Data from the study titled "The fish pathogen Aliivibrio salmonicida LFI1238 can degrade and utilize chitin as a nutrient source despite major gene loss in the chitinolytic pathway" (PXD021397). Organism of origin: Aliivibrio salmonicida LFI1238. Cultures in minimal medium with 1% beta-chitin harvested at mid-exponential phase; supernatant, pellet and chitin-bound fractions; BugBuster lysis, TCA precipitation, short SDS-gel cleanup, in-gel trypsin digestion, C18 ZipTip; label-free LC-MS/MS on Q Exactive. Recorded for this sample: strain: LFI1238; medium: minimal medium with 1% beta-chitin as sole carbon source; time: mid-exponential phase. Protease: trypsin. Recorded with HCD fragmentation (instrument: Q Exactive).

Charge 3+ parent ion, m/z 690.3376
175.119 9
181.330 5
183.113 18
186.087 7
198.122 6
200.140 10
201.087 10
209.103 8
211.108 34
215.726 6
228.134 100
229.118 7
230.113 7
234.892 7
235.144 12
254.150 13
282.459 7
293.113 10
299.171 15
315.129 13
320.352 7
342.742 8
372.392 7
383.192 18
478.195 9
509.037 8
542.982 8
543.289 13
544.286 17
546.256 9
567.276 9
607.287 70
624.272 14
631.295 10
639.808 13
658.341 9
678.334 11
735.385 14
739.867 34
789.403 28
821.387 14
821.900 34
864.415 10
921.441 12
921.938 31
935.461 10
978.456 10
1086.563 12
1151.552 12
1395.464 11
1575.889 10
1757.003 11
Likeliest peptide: LNAEYVTQSQAEKPSM[+15.9949]TR
Confidence in the match: 99%
Alternative assignments: none close
Calculated mass: 2067.9895 Da; Intensity explained: 53%; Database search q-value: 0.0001; Source protein: Alpha-amylase (malS, B6EGT4); Location: 417-434; Taxon: Aliivibrio salmonicida; Measured neutral mass: 2067.991 Da
Peak identities: 228.134 [b2] | 607.287 [y5] | 739.867 [y13 2+] | 211.108 [b2-NH3] | 299.171 [b3] | 735.385 [y6] | 639.808 [y11 2+] | 543.289 [y5-CH4SO] | 315.129 [int. NAE] | 921.441 [y16 2+] | 631.295 [y11-NH3 2+] | 935.461 [y8] | 201.087 [int. AE] | 293.113 [int. EY] | 864.415 [y7] | 978.456 [y17 2+] | 200.140 [a2] | 478.195 [int. NAEY] | 175.119 [y1] | 230.113 [int. TQ] | 186.087 [int. NA]